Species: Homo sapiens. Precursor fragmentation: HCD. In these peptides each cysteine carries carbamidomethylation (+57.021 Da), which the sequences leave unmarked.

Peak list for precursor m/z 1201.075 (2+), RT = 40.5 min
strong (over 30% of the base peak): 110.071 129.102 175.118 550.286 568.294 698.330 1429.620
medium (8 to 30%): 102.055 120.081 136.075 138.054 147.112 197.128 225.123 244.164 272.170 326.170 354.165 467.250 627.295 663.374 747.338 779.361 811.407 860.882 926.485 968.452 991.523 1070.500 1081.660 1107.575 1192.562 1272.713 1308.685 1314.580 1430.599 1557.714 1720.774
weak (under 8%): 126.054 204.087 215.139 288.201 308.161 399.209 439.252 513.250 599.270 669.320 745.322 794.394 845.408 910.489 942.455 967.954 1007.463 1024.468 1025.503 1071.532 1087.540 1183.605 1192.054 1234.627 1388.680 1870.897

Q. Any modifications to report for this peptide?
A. Affirmative: cyclisation to pyroglutamate on the N-terminus.

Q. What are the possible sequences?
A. (-17.03)-QIEITIYKDDECVLANNSHR - confident, 99%

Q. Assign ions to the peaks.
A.
ion	m/z
imm(E)	102.055
imm(H)	110.071
imm(Y)	136.075
y1+	175.118
a2+	197.128
internal-IT	215.139
b2+	225.123
a3+	326.170
b3+	354.165
y3+	399.209
a4+	439.252
b4+	467.250
y4+	513.250
b5-H2O+	550.286
b5+	568.294
y5+	627.295
b6-H2O+	663.374
y6+	698.330
y13++	779.361
y7-NH3+	794.394
y7+	811.407
y14++	860.882
y8+	910.489
y16++	967.954
y9+	1070.500
prec-H2O++	1192.054
prec-NH3++	1192.562
y11+	1314.580
y12+	1429.620
y13+	1557.714
y14+	1720.774
b16-H2O+	1870.897

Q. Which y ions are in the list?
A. y1, y3, y4, y5, y6, y7, y8, y9, y11, y12, y13, y14 and y16.

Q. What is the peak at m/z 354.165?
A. The signal at m/z 354.165 is annotated b3+: the first 3 residues (QIE), charge 1+.